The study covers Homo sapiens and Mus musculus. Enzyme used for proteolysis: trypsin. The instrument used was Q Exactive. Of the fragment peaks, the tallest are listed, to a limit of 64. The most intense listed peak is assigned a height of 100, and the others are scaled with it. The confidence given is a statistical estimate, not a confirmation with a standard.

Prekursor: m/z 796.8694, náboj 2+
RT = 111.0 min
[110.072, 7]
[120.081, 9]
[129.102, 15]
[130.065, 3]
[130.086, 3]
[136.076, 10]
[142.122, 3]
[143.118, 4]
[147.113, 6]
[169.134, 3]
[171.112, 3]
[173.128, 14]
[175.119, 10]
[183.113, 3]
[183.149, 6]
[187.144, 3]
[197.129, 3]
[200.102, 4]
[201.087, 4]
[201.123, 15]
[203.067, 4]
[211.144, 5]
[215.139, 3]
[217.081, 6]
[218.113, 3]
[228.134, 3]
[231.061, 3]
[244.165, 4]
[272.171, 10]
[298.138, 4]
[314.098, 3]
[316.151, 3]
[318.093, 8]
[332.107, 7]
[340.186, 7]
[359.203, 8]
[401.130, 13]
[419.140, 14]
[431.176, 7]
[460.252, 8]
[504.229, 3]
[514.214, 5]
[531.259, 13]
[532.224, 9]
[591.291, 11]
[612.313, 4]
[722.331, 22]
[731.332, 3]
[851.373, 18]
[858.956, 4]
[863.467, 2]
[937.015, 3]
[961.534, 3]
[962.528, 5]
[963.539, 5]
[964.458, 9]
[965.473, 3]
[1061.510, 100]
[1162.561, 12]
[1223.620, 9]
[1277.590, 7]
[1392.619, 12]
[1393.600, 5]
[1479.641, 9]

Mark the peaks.
173.13 a2
175.12 y1
183.11 b2-H2O
183.15 internal PL-CO
201.12 b2
203.07 internal SD
211.14 internal PL
217.08 internal DT
231.06 internal DD
272.17 y2
298.14 b3-H2O
314.10 internal DDT-H2O
316.15 b3
318.09 internal SDD
332.11 internal DDT
340.19 internal PLE
359.20 y3
419.14 internal SDDT
431.18 b4
460.25 y4
504.23 a5
514.21 b5-H2O
531.26 y9^2+
532.22 b5
591.29 y5
722.33 y6
851.37 y7
964.46 y8
1061.51 y9
1162.56 y10
1277.59 y11
1392.62 y12
1479.64 y13

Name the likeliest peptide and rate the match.
1. ISDDTPLEMMTSPR, very strong, 99%

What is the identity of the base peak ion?
Assignment for m/z 1061.510: y9, i.e. the last 9 residues (PLEMMTSPR), charge 1+.

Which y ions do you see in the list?
y1, y2, y3, y4, y5, y6, y7, y8, y9, y10, y11, y12 and y13.